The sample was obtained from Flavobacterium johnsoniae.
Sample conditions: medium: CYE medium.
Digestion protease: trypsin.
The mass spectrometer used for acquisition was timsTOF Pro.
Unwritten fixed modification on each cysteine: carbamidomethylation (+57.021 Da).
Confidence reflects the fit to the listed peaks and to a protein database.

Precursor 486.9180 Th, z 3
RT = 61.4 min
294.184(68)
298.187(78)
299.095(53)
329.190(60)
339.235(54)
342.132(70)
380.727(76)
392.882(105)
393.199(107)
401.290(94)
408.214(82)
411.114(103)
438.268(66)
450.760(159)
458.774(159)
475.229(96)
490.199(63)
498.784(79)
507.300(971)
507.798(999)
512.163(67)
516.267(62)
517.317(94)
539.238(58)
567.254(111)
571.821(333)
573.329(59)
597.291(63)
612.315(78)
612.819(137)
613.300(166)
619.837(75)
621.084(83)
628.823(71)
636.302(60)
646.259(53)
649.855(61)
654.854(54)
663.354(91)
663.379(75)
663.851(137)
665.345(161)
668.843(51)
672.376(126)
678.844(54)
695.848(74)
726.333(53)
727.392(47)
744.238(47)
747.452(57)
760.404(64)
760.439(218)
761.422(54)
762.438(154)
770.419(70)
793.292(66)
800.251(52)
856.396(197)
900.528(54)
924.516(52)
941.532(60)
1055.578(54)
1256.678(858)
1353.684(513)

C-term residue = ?
Arginine, R.

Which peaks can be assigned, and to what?
401.290 y3 +ILR
663.379 y5 +FD
760.439 y6 +P
380.727 y6++
458.774 y7++ +R
507.300 y8++ +P
571.821 y9++ +E
1256.678 y10 +N
498.784 y8-NH3++
619.837 y10-H2O++
663.354 y11-H2O++
663.851 y11-NH3++
507.798 y8++ isotope

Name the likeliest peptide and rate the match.
  DSNEPRPFDILR - 0.99

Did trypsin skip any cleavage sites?
No missed sites.

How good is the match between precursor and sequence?
Against the calculated m/z of 486.9160, the error is +4.0 ppm.

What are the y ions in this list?
y3, y5, y6, y7, y8, y9 and y10.

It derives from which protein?
Iron complex outermembrane recepter protein (SAMN05444388_103414, A0A1M5LCE9), residues 309 to 320.